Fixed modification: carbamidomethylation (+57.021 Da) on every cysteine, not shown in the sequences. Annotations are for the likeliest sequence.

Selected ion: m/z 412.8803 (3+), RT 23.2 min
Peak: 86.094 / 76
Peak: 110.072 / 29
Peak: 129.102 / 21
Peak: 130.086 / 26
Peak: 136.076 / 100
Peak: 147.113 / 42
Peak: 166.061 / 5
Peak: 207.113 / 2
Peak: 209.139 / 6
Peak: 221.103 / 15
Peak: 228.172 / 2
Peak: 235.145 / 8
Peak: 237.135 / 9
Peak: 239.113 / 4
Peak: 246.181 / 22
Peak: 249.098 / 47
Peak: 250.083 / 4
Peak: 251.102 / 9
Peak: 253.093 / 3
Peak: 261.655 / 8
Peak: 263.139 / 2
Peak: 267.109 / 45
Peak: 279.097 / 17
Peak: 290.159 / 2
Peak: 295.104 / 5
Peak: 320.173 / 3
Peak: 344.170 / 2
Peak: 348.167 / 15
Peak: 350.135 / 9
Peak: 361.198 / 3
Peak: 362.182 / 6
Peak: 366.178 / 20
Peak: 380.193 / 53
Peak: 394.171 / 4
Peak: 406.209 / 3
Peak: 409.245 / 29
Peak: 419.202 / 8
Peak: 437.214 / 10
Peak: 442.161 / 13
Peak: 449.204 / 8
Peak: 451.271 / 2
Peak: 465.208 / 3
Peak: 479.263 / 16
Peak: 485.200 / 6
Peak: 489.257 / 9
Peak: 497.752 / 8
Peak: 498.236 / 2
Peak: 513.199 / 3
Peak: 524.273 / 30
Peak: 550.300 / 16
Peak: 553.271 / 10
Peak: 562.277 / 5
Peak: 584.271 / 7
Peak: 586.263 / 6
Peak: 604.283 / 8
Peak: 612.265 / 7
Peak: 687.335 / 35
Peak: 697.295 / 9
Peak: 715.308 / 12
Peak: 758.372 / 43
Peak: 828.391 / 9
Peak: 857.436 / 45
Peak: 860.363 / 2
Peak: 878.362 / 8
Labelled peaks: y1+ (147.113), y2+ (246.181), y3+ (409.245), y4+ (524.273), y5+ (687.335), y5++ (344.170), y6+ (758.372), y7+ (857.436), y8++ (497.752), y9++ (562.277), b3+ (380.193), b4+ (479.263), b5+ (550.300), b7+ (828.391), y1-H2O+ (129.102), y1-NH3+ (130.086), y2-H2O+ (228.172), y9-H2O++ (553.271), b3-H2O+ (362.182), internal HV-CO (209.139), internal YV-CO (235.145), internal HV (237.135), internal EH-CO (239.113), internal EH-H2O (249.098), internal YD-CO (251.102), internal YV (263.139), internal EH (267.109), internal YD (279.097), internal EHV-H2O (348.167), internal AYD (350.135), internal EHV (366.178), internal EHVA (437.214), internal YDY (442.161), internal VAYD (449.204), internal AYDY (513.199), H immonium (110.072), Y immonium (136.076)
Candidate: IEHVAYDYVK
Conf.: 0.99
Mods: none
Elemental formula: C58H85N13O17
Theoretical neutral mass: 1235.6186 Da
Mass error: +0.3 ppm
Matched intensity: 78%
Bond coverage: 9 of 9
Protein: Exo-1,4-beta-D-glucosaminidase (SMACR_05835, A0A8S8ZJT7)
Residues: 679-688
Protein's organism: Sordaria macrospora
Stretches of unproven order: none

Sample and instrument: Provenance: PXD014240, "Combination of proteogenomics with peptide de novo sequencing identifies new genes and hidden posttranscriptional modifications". The specimen is from Sordaria macrospora. Proteins were proteolysed with trypsin.